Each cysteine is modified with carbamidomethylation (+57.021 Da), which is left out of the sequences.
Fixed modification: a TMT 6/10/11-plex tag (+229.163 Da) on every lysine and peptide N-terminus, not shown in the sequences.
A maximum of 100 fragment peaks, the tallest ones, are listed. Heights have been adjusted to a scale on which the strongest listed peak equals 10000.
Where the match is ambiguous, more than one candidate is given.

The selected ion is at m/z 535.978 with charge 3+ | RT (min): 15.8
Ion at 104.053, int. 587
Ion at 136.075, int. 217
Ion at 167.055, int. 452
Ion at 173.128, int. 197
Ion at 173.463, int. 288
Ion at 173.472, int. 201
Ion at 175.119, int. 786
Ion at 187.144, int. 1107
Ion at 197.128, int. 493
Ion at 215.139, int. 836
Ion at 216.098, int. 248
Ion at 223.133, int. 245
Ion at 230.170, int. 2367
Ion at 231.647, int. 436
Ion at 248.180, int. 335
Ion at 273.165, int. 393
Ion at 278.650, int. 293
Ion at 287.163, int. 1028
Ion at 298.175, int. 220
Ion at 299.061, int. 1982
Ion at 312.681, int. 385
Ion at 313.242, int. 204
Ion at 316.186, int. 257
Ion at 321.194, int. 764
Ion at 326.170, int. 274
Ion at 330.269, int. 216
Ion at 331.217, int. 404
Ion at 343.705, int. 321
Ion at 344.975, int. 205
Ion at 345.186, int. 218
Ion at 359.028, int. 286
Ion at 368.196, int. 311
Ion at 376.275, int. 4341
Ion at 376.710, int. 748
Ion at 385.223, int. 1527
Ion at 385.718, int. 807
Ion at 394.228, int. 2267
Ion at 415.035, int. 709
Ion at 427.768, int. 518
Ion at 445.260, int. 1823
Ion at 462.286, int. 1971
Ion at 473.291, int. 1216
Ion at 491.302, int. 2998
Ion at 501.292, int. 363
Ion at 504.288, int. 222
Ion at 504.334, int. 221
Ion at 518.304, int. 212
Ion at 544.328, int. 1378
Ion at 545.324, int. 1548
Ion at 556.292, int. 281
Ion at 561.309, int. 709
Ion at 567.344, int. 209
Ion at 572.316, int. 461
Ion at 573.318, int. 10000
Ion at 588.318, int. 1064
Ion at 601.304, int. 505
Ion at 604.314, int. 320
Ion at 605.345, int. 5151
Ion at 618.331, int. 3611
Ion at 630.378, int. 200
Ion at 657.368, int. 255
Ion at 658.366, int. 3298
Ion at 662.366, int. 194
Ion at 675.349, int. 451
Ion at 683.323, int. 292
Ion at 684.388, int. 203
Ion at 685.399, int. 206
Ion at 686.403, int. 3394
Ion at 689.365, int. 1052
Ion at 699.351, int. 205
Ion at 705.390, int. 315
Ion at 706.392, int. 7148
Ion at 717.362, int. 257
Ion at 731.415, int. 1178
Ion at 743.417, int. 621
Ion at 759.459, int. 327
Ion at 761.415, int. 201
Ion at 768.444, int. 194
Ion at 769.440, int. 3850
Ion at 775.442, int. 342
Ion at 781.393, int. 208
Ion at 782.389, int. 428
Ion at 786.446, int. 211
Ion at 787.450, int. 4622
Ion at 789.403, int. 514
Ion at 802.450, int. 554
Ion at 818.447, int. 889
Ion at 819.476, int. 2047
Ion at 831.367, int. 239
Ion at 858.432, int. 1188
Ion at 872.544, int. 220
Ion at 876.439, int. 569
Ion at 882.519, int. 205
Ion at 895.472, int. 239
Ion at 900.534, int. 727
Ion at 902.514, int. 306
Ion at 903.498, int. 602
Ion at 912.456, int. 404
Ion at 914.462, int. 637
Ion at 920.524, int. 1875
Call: TNQITITNDK (very high, 99%)
Modifications: only the fixed ones
Chemical formula: C63[13C]8H122N16[15N]2O23
Intensity explained: 60%
Cleavages seen: 9 of 9
Protein match: Heat shock protein 70-like protein (CTHT_0007430, G0RYP6)
Position in protein: 497-506
Taxon: Chaetomium thermophilum
Residues the ladder does not order: none
Labelled peaks: 573.32 b3, 706.39 y4, 605.35 y3, 787.45 b5, 376.28 y1, 769.44 b5-H2O, 686.40 b4, 491.30 y2, 230.17 intact tag, 819.48 y5, 920.52 y6, 445.26 b2, 545.32 a3, 473.29 y2-H2O, 187.14 internal-IT-CO, 588.32 y3-NH3, 689.37 y4-NH3, 215.14 internal-IT, 900.53 b6, 903.50 y6-NH3, 802.45 y5-NH3, 197.13 internal-IT-H2O, 331.22 b1, 759.46 a5, 902.51 y6-H2O, 556.29 b3-NH3, 316.19 internal-TIT, 216.10 internal-TN, 872.54 a6, 298.18 internal-TIT-H2O, 345.19 y4-NH3^2, 882.52 b6-H2O

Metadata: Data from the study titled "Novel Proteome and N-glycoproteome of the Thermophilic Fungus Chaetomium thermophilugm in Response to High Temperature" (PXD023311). The sample was taken from Thermochaetoides thermophila. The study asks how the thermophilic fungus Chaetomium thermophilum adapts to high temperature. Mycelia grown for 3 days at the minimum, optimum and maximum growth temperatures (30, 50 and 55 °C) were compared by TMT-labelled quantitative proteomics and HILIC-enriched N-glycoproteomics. Recorded for this sample: strain: CGMCC 3.17990; material: mycelium; medium: CCM medium; time: 3 days growth; temperature: 30, 50 and 55 °C mixed in one TMT set; fraction: 3. The sample was digested using trypsin. Spectra were recorded on Q Exactive Plus using HCD fragmentation.